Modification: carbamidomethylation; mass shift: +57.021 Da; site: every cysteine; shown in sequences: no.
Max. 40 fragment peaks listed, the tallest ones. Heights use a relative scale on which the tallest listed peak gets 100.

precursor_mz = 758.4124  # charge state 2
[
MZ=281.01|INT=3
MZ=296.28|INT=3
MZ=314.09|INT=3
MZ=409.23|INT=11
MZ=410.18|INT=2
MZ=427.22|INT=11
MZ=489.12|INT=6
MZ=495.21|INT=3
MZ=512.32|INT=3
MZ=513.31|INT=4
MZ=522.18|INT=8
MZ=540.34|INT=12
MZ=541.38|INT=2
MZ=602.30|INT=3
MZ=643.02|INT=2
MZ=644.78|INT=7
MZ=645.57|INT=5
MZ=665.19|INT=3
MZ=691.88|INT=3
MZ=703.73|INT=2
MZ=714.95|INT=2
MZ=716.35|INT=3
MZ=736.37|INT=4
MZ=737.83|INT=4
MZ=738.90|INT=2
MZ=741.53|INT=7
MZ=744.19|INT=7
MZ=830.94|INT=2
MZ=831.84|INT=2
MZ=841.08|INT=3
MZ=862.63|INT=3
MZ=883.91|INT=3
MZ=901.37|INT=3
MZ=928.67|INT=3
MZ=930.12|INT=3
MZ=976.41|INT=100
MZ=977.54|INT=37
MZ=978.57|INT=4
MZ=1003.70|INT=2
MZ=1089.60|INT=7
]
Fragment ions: y9 = 976.41 | y10 = 1089.60 | b3 = 314.09 | b4 = 427.22 | b5 = 540.34 | b7 = 736.37 | b3-H2O = 296.28 | b4-H2O = 409.23 | a5 = 512.32 | b4-H2O iso1 = 410.18 | b5 iso1 = 541.38 | y9 iso1 = 977.54
Match: LISLIPVM(ox)NDADAK
Conf.: 90%
PTMs: oxidation on M8 | Elemental formula: C66H114N16O22S | Precursor error: +5.8 ppm | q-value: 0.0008 | Taxon: Trypanosoma brucei | Order taken from the database: L1-S3, P6-V7, M8-K14

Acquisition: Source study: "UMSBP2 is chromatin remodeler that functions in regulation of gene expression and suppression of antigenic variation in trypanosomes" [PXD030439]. The specimen is from Trypanosoma brucei. Sample details: material: cell lysate; treatment: affinity pull-down with TbUMSBP2 bait; extract: high-salt eluate, SDS-PAGE gel band, tryptic digest. Digestion was done with trypsin. MS instrument: LTQ Orbitrap | fragmentation: CID. Fragments were measured at unit resolution, so match them within 0.5 m/z.